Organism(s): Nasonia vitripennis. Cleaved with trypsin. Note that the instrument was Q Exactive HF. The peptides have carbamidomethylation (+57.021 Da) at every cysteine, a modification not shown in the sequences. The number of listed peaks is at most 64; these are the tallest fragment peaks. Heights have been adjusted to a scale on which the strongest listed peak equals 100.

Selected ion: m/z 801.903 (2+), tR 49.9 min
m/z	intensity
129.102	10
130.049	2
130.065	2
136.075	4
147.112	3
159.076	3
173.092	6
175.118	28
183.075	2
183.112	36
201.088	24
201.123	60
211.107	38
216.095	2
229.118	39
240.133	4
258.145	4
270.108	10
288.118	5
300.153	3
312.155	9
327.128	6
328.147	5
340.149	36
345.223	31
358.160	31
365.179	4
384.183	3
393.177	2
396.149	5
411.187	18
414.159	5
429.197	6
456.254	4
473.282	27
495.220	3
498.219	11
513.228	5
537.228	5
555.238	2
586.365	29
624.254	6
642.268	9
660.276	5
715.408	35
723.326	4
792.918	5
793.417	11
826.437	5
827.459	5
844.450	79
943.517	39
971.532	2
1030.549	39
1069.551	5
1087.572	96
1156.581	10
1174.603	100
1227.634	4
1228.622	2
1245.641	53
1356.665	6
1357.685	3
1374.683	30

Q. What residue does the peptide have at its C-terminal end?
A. The residue is arginine (R).

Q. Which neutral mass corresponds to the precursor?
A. It is 1601.791 Da, since (m/z − 1.00728) × 2 gives that value.

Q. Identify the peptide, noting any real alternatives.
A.
1) EVEASGSVEEIQGIR 99%

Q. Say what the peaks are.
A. y11 (1174.60) | y10 (1087.57) | y7 (844.45) | a2 (201.12) | y12 (1245.64) | y8 (943.52) | b2 (229.12) | y9 (1030.55) | b2-H2O (211.11) | b3-H2O (340.15) | y6 (715.41) | b3 (358.16) | y3 (345.22) | y13 (1374.68) | y5 (586.37) | y1 (175.12) | y4 (473.28) | EA internal (201.09) | b4-H2O (411.19) | b5-H2O (498.22) | EAS-H2O internal (270.11) | b7-H2O (642.27) | b4 (429.20) | y13-H2O (1356.67) | EA-CO internal (173.09) | y10-H2O (1069.55) | EAS internal (288.12) | y7-H2O (826.44) | b7 (660.28) | y12-H2O (1227.63) | y4-NH3 (456.25) | AS internal (159.08) | VEA internal (300.15) | b6-H2O (555.24) | y12-NH3 (1228.62) | EA-H2O internal (183.08) | ASG internal (216.10)

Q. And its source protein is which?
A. Uncharacterized protein (100680151, A0A7M7GKQ9), residues 80 to 94.

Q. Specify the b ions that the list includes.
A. b2, b3, b4 and b7.

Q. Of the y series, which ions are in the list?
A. y1, y3, y4, y5, y6, y7, y8, y9, y10, y11, y12 and y13.

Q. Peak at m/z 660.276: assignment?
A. At m/z 660.276 the ion is b7, which denotes the first 7 residues (EVEASGS), charge 1+.